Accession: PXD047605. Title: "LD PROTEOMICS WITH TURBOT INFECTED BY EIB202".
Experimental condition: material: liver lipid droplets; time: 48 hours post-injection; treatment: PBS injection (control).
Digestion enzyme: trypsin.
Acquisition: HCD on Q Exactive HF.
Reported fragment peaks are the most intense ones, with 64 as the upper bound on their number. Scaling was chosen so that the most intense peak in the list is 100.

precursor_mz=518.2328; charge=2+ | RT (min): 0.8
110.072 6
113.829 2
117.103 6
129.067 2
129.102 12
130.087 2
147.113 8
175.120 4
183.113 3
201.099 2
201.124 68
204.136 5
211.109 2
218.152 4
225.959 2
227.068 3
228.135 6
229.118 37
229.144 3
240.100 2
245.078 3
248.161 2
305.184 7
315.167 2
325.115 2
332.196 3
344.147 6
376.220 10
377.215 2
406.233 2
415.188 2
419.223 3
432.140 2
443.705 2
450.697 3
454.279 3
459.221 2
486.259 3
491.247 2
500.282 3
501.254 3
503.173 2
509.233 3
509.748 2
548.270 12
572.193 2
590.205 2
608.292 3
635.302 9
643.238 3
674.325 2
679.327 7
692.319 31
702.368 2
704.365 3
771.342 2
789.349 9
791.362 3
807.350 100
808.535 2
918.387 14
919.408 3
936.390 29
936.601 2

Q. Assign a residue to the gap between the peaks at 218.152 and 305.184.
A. The gap comes to 87.032. The residue that fits is serine (S), residue mass 87.032.

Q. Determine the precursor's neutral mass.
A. With 1.00728 as the proton mass, (m/z − 1.00728) × 2 = 1034.451 Da.

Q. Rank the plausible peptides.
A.
* VEDGSGDASAK (secure)

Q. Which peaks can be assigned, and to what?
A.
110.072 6 n/a
113.829 2 n/a
117.103 6 n/a
129.067 2 n/a
129.102 12 y(1)-18
130.087 2 y(1)-17
147.113 8 y(1)
175.120 4 n/a
183.113 3 n/a
201.099 2 n/a
201.124 68 a(2)
204.136 5 n/a
211.109 2 b(2)-18
218.152 4 y(2)
225.959 2 n/a
227.068 3 int. ED-18
228.135 6 n/a
229.118 37 b(2)
229.144 3 n/a
240.100 2 n/a
245.078 3 int. ED
248.161 2 n/a
305.184 7 y(3)
315.167 2 n/a
325.115 2 n/a
332.196 3 n/a
344.147 6 b(3)
376.220 10 y(4)
377.215 2 n/a
406.233 2 n/a
415.188 2 n/a
419.223 3 n/a
432.140 2 n/a
443.705 2 n/a
450.697 3 n/a
454.279 3 n/a
459.221 2 n/a
486.259 3 n/a
491.247 2 y(5)
500.282 3 n/a
501.254 3 n/a
503.173 2 n/a
509.233 3 precursor-18^2
509.748 2 n/a
548.270 12 y(6)
572.193 2 n/a
590.205 2 n/a
608.292 3 n/a
635.302 9 y(7)
643.238 3 n/a
674.325 2 n/a
679.327 7 n/a
692.319 31 y(8)
702.368 2 n/a
704.365 3 n/a
771.342 2 n/a
789.349 9 y(9)-18
791.362 3 n/a
807.350 100 y(9)
808.535 2 n/a
918.387 14 y(10)-18
919.408 3 n/a
936.390 29 y(10)
936.601 2 n/a

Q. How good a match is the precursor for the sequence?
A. The computed m/z is 518.2331; the error is therefore -0.6 ppm.

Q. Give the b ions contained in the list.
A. b2 and b3.

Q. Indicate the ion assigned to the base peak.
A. m/z 807.350, ion y(9), the last 9 residues (DGSGDASAK), charge 1+.

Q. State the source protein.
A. H/ACA ribonucleoprotein complex subunit DKC1 (dkc1, A0A8D2ZLJ9), residues 433 to 443; the same sequence is also encoded elsewhere (other genes: 2).